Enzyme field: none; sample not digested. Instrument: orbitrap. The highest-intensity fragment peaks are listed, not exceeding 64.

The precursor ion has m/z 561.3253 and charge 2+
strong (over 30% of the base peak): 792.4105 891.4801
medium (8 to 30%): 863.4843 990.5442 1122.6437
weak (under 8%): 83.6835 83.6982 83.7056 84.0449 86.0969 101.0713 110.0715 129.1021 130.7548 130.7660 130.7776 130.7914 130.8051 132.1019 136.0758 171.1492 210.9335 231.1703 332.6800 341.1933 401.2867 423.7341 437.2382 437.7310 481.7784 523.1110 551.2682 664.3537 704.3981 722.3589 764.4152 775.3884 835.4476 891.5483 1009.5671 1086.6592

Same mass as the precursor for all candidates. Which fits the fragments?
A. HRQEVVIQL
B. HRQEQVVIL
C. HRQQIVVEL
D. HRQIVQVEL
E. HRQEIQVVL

Chosen: E (HRQEIQVVL). Matched b and y ions per candidate: 3 for A, 3 for B, 2 for C, 2 for D and 8 for E.

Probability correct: 99%
Assignments:
792.4105,b6
891.4801,b7
863.4843,a7
990.5442,b8
764.4152,a6
86.0969,imm L/I
664.3537,b5
231.1703,y2
101.0713,imm Q
551.2682,b4
437.7310,b7-NH3++
132.1019,y1
110.0715,imm H
84.0449,imm E-H2O
775.3884,b6-NH3
437.2382,b7-H2O++
332.6800,b5++